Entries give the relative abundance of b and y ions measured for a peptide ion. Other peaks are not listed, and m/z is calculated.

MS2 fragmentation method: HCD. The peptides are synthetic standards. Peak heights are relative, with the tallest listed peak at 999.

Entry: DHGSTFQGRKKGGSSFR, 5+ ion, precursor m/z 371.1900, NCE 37
175.1190 (529) (y1)
253.0931 (999) (b2)
310.1146 (539) (b3)
322.1874 (330) (y2)
360.5405 (70) (y10^3)
397.1466 (180) (b4)
403.2267 (40) (y11^3)
409.2194 (270) (y3)
452.2495 (50) (y12^3)
496.2514 (140) (y4)
498.1943 (80) (b5)
540.3071 (380) (y10^2)
553.2729 (160) (y5)
604.3364 (330) (y11^2)
610.2944 (599) (y6)
677.8705 (40) (y12^2)
738.3893 (90) (y7)

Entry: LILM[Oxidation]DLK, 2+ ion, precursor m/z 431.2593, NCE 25
147.1128 (20) (y1)
227.1754 (210) (b2)
260.1969 (100) (y2)
318.1753 (20) (y5^2)
340.2595 (10) (b3)
374.7173 (30) (y6^2)
375.2238 (40) (y3)
522.2592 (80) (y4)
602.3218 (20) (b5)
635.3433 (999) (y5)
748.4274 (160) (y6)

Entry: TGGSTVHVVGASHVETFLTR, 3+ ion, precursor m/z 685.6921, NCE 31
159.0764 (161) (b2)
175.1190 (226) (y1)
216.0979 (64) (b3)
303.1299 (32) (b4)
501.7720 (258) (y8^2)
536.3191 (161) (y4)
545.2880 (161) (y9^2)
595.7993 (161) (b13^2)
609.3173 (226) (y11^2)
637.3668 (387) (y5)
640.3049 (161) (b7)
645.3335 (129) (b14^2)
658.8515 (354) (y12^2)
708.3857 (290) (y13^2)
709.8548 (129) (b15^2)
739.3734 (64) (b8)
766.4094 (999) (y6)
776.9152 (483) (y14^2)
826.4493 (161) (y15^2)
838.4418 (129) (b9)
865.4778 (612) (y7)
876.9732 (129) (y16^2)
895.4632 (64) (b10)
948.9999 (129) (y18^2)
966.5003 (64) (b11)
977.5107 (64) (y19^2)
1002.5367 (64) (y8)
1053.5323 (258) (b12)
1089.5687 (64) (y9)
1217.6273 (161) (y11)
1316.6957 (226) (y12)

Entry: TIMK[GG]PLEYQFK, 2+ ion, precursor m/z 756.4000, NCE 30
147.1128 (30) (y1)
215.1390 (270) (b2)
294.1812 (60) (y2)
346.1795 (30) (b3)
422.2398 (40) (y3)
462.7449 (20) (y7^2)
583.8138 (110) (y8^2)
585.3031 (90) (y4)
588.3174 (80) (b4)
649.3341 (130) (y9^2)
714.3457 (80) (y5)
827.4298 (40) (y6)
924.4825 (999) (y7)
1166.6205 (100) (y8)
1297.6609 (130) (y9)

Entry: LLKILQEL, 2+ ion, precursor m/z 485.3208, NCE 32
132.1019 (999) (y1)
227.1754 (350) (b2)
261.1445 (70) (y2)
355.2704 (230) (b3)
389.2031 (90) (y3)
468.3544 (450) (b4)
581.4385 (170) (b5)
709.4971 (190) (b6)
743.4662 (739) (y6)
838.5397 (170) (b7)
856.5502 (220) (y7)

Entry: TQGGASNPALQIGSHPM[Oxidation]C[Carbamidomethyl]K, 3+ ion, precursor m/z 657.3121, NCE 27
147.1128 (10) (y1)
230.1135 (420) (b2)
287.1350 (50) (b3)
307.1435 (10) (y2)
344.1565 (20) (b4)
415.1936 (20) (b5)
416.6757 (20) (y7^2)
473.2177 (20) (y8^2)
537.2469 (20) (y9^2)
551.2316 (110) (y4)
593.7890 (20) (y10^2)
616.2686 (30) (b7)
677.8339 (230) (y12^2)
688.2905 (20) (y5)
734.8554 (70) (y13^2)
775.3226 (20) (y6)
778.3714 (110) (y14^2)
784.3584 (20) (b9)
813.8900 (60) (y15^2)
832.3440 (150) (y7)
842.4007 (90) (y16^2)
870.9114 (999) (y17^2)
945.4281 (70) (y8)
1073.4867 (50) (y9)
1186.5707 (40) (y10)
1354.6606 (50) (y12)

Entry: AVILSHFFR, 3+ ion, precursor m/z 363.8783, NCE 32
171.1128 (200) (b2)
175.1190 (210) (y1)
303.6610 (599) (y4^2)
322.1874 (170) (y2)
347.1770 (400) (y5^2)
403.7190 (190) (y6^2)
460.2610 (30) (y7^2)
469.2558 (629) (y3)
606.3147 (280) (y4)
693.3467 (999) (y5)
806.4308 (360) (y6)

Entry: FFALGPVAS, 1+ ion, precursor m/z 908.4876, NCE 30
177.0870 (50) (y2)
276.1554 (30) (y3)
295.1441 (579) (b2)
366.1812 (999) (b3)
373.2082 (939) (y4)
430.2296 (569) (y5)
479.2653 (70) (b4)
536.2867 (110) (b5)
543.3137 (200) (y6)
614.3508 (80) (y7)
633.3395 (70) (b6)
732.4079 (110) (b7)
803.4450 (70) (b8)

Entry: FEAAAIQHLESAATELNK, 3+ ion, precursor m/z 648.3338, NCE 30
147.1128 (50) (y1)
261.1557 (130) (y2)
277.1183 (639) (b2)
348.1554 (190) (b3)
374.2398 (80) (y3)
419.1925 (30) (b4)
490.2296 (20) (b5)
503.2824 (40) (y4)
538.2852 (20) (y10^2)
603.3137 (10) (b6)
604.3301 (60) (y5)
606.8146 (170) (y11^2)
670.8439 (60) (y12^2)
675.3672 (70) (y6)
727.3859 (120) (y13^2)
746.4043 (30) (y7)
762.9045 (260) (y14^2)
798.4230 (310) (y15^2)
833.4363 (120) (y8)
833.9416 (999) (y16^2)
898.4629 (180) (y17^2)
962.4789 (160) (y9)
1075.5630 (120) (y10)
1212.6219 (120) (y11)
1340.6804 (50) (y12)

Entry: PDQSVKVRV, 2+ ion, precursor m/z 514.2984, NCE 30
118.0863 (220) (y1)
213.0870 (500) (b2)
274.1874 (190) (y2)
341.1456 (549) (b3)
408.2585 (999) (y7^2)
455.7589 (450) (b8^2)
465.7720 (789) (y8^2)
501.3507 (549) (y4)
600.4191 (340) (y5)
687.4512 (919) (y6)
815.5098 (709) (y7)
930.5367 (609) (y8)

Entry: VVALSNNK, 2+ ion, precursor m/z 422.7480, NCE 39
147.1128 (999) (y1)
199.1441 (579) (b2)
261.1557 (470) (y2)
270.1812 (40) (b3)
373.2138 (100) (y7^2)
375.1987 (200) (y3)
462.2307 (509) (y4)
575.3148 (210) (y5)
646.3519 (529) (y6)

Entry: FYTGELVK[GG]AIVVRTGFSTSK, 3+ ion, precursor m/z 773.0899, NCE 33
147.1128 (270) (y1)
234.1448 (110) (y2)
311.1390 (440) (b2)
335.1925 (60) (y3)
412.1867 (130) (b3)
422.2245 (100) (y4)
491.7694 (40) (y9^2)
541.3036 (130) (y10^2)
569.2930 (100) (y5)
597.8457 (70) (y11^2)
626.3144 (70) (y6)
633.3643 (200) (y12^2)
727.3621 (50) (y7)
754.4332 (739) (y13^2)
803.9674 (629) (y14^2)
860.5094 (559) (y15^2)
883.4632 (160) (y8)
925.0307 (210) (y16^2)
953.5414 (609) (y17^2)
982.5316 (250) (y9)
1004.0653 (999) (y18^2)
1081.6000 (320) (y10)
1085.5969 (130) (y19^2)
1194.6841 (270) (y11)
1265.7212 (410) (y12)
1507.8591 (150) (y13)